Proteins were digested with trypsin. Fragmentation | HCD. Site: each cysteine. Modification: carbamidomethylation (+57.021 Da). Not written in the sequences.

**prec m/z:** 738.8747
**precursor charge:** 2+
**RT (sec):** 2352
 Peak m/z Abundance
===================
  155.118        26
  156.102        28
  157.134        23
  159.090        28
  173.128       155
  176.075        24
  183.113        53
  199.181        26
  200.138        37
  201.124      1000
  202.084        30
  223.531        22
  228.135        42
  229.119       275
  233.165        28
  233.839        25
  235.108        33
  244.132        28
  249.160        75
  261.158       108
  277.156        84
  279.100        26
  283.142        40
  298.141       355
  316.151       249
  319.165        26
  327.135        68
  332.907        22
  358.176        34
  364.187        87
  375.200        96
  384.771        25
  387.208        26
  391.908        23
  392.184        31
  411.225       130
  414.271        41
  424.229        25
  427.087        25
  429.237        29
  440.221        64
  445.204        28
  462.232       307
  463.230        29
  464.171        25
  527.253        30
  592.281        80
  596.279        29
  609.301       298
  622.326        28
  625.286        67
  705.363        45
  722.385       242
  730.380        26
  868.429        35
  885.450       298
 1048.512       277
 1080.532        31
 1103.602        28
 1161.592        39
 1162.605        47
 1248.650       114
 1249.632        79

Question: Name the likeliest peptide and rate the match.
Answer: DISLYYIFSNNK (almost certain)

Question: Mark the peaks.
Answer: 201.124 a2, 298.141 b3-H2O, 462.232 y4, 609.301 y5, 885.450 y7, 1048.512 y8, 229.119 b2, 316.151 b3, 722.385 y6, 411.225 b4-H2O, 261.158 y2, 375.200 y3, 364.187 internal SLY, 277.156 internal LY, 249.160 internal LY-CO, 327.135 internal YY, 440.221 internal LYY, 1162.605 y9 13C, 705.363 y6-NH3, 1161.592 y9, 358.176 y3-NH3, 235.108 internal FS, 202.084 internal SN, 527.253 internal SLYY, 429.237 b4, 244.132 y2-NH3, 445.204 y4-NH3